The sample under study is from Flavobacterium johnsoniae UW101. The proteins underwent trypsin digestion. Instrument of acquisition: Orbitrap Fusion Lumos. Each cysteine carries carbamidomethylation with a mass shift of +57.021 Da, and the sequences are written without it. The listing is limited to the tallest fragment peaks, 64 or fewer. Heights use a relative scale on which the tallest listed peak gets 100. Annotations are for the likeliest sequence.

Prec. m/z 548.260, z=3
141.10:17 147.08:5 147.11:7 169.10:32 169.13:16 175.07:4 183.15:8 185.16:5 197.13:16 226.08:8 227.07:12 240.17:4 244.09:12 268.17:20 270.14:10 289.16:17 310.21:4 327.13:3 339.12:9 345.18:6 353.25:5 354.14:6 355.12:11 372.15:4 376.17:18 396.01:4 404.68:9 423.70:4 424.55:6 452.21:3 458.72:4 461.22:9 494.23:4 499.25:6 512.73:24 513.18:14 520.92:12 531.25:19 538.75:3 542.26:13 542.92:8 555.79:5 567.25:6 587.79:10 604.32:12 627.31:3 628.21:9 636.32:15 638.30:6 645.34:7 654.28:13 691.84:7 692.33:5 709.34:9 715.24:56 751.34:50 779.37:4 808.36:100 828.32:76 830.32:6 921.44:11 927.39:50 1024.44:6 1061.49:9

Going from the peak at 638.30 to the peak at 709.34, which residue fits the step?
Between the peaks lies a gap of 71.04, matching alanine (A), for which the residue mass is 71.04.

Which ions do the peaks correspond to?
147.11 -> y1 | 226.08 -> b2-H2O | 227.07 -> b2-NH3 | 244.09 -> b2 | 354.14 -> b3-H2O | 355.12 -> b3-NH3 | 372.15 -> b3 | 423.70 -> y7(2+) | 424.55 -> y12(3+) | 452.21 -> y8(2+) | 458.72 -> b9-H2O(2+) | 494.23 -> b10-H2O(2+) | 499.25 -> y10-CH4SO(2+) | 531.25 -> y10(2+) | 542.26 -> precursor-H2O(3+) | 555.79 -> y11-CH4SO(2+) | 587.79 -> y11(2+) | 604.32 -> y12-CH4SO(2+) | 627.31 -> y12-H2O(2+) | 636.32 -> y12(2+) | 638.30 -> y5 | 645.34 -> y6-CH4SO | 691.84 -> y13-NH3(2+) | 709.34 -> y6 | 779.37 -> b8-H2O | 1061.49 -> y10

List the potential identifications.
QDQPLGTGHAIM[Oxidation]CAK
Estimated probability: 0.99
Close rivals: none